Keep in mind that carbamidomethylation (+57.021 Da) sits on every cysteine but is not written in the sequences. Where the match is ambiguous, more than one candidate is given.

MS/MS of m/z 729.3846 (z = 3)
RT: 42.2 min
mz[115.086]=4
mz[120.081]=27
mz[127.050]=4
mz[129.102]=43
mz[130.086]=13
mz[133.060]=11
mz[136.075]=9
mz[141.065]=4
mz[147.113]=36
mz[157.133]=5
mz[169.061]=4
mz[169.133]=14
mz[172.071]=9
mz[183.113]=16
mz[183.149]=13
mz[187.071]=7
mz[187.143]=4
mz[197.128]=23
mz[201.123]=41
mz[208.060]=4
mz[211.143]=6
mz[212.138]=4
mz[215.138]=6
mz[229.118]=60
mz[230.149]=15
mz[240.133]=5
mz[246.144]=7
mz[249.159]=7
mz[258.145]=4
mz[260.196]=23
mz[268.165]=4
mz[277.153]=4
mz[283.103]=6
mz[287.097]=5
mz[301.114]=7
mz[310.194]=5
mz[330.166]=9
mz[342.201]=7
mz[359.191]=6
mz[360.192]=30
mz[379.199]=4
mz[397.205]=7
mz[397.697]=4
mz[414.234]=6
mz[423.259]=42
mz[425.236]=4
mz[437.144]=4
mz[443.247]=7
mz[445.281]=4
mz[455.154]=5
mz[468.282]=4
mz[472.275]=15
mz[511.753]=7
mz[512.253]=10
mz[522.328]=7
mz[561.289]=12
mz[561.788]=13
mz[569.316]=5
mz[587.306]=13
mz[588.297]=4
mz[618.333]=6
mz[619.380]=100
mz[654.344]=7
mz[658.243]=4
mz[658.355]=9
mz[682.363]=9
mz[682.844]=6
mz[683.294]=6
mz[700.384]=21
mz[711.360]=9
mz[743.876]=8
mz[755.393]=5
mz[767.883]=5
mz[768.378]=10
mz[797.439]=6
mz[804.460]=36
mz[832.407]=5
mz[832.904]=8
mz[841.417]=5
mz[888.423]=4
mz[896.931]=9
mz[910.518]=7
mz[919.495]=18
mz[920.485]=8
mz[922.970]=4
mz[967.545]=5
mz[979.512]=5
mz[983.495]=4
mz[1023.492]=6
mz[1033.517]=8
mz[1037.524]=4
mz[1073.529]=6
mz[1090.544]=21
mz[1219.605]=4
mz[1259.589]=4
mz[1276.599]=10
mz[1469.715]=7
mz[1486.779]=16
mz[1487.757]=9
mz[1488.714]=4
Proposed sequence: IDLTKEPLGEGNDGQPVYLK
Conf.: confident, 99%
PTMs: none
Explained intensity: 72%
Precursor neutral mass: 2185.132 Da
Order not fixed by the main ion series: I1-D2, K5-E6, G14-Q15
Fragment annotation:
129.102	y1-H2O
130.086	y1-NH3
136.075	imm. Y
147.113	y1
169.061	int(GE-H2O)
169.133	int(PV-CO)
172.071	int(GN)
183.149	int(PL-CO)
187.071	int(GE)
187.143	int(LT-CO)
197.128	int(PV)
201.123	a2
211.143	int(PL)
212.138	int(TK-H2O)
215.138	int(LT)
229.118	b2
230.149	int(TK)
240.133	int(KE-H2O)
249.159	int(YL-CO)
258.145	int(KE)
260.196	y2
268.165	int(PLG)
277.153	int(YL)
283.103	int(EGN-H2O)
287.097	int(GND)
301.114	int(EGN)
310.194	y5²⁺
330.166	int(DLT)
342.201	b3
359.191	int(TKE)
360.192	int(PVY)
397.205	int(EPLG)
423.259	y3
425.236	b4-H2O
443.247	b4
468.282	int(KEPL)
472.275	int(LTKE)
522.328	y4
619.380	y5
682.844	b13-H2O²⁺
700.384	b6
743.876	y14²⁺
797.439	b7
804.460	y7
832.904	b16²⁺
910.518	b8
919.495	y8
922.970	y17²⁺
967.545	b9
979.512	y18²⁺
1033.517	y9
1073.529	y10-NH3
1090.544	y10
1219.605	y11
1259.589	y12-NH3
1276.599	y12
1469.715	y14-NH3

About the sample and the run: Protease: trypsin. Acquired on Q Exactive with HCD.